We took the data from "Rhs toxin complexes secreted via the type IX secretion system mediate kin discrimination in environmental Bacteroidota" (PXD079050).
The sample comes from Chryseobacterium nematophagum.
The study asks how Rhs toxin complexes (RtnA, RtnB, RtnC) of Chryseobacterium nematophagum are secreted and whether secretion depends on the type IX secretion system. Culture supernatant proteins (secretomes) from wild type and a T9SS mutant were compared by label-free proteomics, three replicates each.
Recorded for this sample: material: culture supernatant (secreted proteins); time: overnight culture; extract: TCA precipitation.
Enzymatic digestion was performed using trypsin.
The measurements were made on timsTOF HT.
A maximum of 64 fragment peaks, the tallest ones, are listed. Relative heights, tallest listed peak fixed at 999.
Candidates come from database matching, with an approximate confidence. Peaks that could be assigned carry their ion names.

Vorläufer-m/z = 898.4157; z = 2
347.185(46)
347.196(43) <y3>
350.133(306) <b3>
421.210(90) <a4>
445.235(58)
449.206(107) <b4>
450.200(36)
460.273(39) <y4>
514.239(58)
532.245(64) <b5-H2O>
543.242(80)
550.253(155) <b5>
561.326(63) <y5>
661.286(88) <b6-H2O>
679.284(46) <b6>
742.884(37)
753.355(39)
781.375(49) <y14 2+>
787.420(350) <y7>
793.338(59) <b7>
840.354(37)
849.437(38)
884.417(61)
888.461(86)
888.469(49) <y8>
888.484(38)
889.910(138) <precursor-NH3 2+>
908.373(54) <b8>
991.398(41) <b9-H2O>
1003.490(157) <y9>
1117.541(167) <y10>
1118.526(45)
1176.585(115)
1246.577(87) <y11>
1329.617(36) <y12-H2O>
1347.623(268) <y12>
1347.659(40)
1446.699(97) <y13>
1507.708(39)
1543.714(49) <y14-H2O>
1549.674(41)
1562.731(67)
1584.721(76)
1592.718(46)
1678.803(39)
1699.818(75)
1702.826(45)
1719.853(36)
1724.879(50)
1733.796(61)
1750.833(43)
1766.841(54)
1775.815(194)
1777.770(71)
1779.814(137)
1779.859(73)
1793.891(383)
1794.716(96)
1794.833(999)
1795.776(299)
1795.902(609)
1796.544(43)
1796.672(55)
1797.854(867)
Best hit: SFDVTENDTPETLAEK (99%)
Modified residues: none; Molecular formula: C76H118N18O32; Theoretical neutral mass: 1794.8160 Da; Precursor error: +0.5 ppm; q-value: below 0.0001; From protein: Phosphoribosylglycinamide formyltransferase (purN, A0A3M7TIU1); Location: 153-168; Observed mass: 1794.817 Da; Residues the ladder does not order: S1-F2, P10-E11, A14-K16